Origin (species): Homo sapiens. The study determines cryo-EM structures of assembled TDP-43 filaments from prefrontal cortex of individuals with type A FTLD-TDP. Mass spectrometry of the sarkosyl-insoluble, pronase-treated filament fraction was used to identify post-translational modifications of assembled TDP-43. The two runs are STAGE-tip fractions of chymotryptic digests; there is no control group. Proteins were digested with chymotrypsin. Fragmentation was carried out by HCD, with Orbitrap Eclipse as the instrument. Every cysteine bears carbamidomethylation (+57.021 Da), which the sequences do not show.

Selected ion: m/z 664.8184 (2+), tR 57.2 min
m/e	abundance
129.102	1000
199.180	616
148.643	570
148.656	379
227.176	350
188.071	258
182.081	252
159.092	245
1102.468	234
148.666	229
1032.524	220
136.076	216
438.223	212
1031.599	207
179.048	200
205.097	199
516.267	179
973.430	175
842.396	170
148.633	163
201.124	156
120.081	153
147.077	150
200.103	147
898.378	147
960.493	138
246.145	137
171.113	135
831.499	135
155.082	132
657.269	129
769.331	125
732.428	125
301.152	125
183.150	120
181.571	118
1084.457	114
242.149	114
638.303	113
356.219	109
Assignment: LLEMGKHDEAW
Conf.: 0.90
Modified residues: none
Calculated monoisotopic mass: 1327.6231 Da
Mass error: -0.6 ppm
Share of listed intensity explained: 25%
Bonds covered: 4 of 10
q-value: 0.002
Measured neutral mass: 1327.622 Da
Order not shown by the fragments: M4-K6, H7-A10
Fragment assignments:
* 205.097 = y1+
* 657.269 = y5+
* 973.430 = y8+
* 1102.468 = y9+
* 227.176 = b2+
* 356.219 = b3+
* 1084.457 = y9-H2O+
* 199.180 = a2+
* 159.092 = Imm-W